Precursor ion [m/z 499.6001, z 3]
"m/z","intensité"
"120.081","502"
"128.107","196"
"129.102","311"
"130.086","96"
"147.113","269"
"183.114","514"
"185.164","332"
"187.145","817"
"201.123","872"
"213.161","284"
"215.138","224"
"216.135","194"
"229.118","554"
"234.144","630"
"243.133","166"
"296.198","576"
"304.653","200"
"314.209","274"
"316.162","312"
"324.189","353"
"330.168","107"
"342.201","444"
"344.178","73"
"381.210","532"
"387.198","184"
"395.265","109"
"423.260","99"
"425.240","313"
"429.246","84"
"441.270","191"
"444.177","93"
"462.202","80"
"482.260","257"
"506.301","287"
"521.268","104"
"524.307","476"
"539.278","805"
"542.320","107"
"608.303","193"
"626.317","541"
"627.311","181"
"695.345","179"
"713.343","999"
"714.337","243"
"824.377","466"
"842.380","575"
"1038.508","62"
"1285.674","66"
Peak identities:
| m/z | ion |
|---|---|
| 147.113 | y1 |
| 234.144 | y2 |
| 381.210 | y3 |
| 482.260 | y4 |
| 539.278 | y5 |
| 626.317 | y6 |
| 713.343 | y7 |
| 842.380 | y8 |
| 229.118 | b2 |
| 342.201 | b3 |
| 441.270 | b4 |
| 542.320 | b5 |
| 129.102 | y1-H2O |
| 130.086 | y1-NH3 |
| 216.135 | y2-H2O |
| 521.268 | y5-H2O |
| 608.303 | y6-H2O |
| 304.653 | y6-H2O(2+) |
| 695.345 | y7-H2O |
| 824.377 | y8-H2O |
| 1038.508 | y10-H2O |
| 324.189 | b3-H2O |
| 423.260 | b4-H2O |
| 524.307 | b5-H2O |
| 201.123 | a2 |
| 314.209 | a3 |
| 185.164 | int. VL-CO |
| 187.145 | int. TI-CO |
| 213.161 | int. VL |
| 215.138 | int. TI |
| 243.133 | int. IE |
| 330.168 | int. IES |
| 344.178 | int. TIE |
| 120.081 | immonium F |
Top candidate: EVLVTIESSGTFSK
Confidence in the match: 0.99
Modifications: none
Calculated monoisotopic mass: 1495.7770 Da
Cleavages seen: 12 of 13
Precursor neutral mass: 1495.778 Da
Order taken from the database: E1-V2

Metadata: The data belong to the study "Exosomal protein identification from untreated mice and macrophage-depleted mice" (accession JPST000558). Species of origin: Mus musculus. Recorded for this sample: material: plasma-derived exosomes; treatment: untreated. The enzyme used for digestion was trypsin. Acquisition was done on Q Exactive.